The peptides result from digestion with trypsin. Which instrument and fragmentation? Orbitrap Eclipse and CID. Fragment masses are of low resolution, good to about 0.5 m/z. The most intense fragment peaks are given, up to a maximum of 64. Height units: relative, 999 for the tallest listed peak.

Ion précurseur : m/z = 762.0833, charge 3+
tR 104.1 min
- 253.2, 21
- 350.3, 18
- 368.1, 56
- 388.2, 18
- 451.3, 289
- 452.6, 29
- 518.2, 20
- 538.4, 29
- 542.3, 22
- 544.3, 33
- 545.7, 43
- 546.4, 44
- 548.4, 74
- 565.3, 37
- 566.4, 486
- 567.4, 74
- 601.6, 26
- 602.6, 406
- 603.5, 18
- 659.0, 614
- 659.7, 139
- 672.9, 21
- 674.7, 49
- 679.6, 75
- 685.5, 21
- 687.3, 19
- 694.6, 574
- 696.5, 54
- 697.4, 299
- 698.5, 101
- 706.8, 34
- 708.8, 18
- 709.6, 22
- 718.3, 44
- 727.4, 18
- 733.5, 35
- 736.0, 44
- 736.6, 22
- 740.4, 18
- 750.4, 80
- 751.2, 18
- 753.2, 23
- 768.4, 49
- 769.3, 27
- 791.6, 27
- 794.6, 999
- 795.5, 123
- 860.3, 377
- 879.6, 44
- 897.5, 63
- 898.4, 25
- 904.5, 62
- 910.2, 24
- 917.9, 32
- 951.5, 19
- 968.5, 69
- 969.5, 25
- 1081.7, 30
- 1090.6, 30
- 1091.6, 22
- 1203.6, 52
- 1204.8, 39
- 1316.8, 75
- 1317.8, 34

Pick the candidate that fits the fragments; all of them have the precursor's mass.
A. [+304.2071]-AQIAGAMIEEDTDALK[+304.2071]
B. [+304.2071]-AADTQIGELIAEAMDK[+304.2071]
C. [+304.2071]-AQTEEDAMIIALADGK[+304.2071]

Candidate B: [+304.2071]-AADTQIGELIAEAMDK[+304.2071].

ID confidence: high, 99%
Fragment ions:
m/z 794.6: b13 2+
m/z 659.0: b10 2+
m/z 694.6: b11 2+
m/z 566.4: y2
m/z 602.6: b9 2+
m/z 860.3: b14 2+
m/z 697.4: y3
m/z 451.3: y1
m/z 698.5: y3 isotope
m/z 1316.8: b10
m/z 548.4: y2-H2O
m/z 567.4: y2 isotope
m/z 968.5: y6
m/z 897.5: y5
m/z 904.5: b6
m/z 1203.6: b9
m/z 768.4: y4
m/z 879.6: y5-H2O
m/z 1204.8: b9 isotope
m/z 1317.8: b10 isotope
m/z 544.3: b3-H2O
m/z 1090.6: b8
m/z 1081.7: y7
m/z 791.6: b5
m/z 769.3: y4 isotope
m/z 969.5: y6 isotope
m/z 898.4: y5 isotope
m/z 1091.6: b8 isotope
m/z 685.5: b11-H2O 2+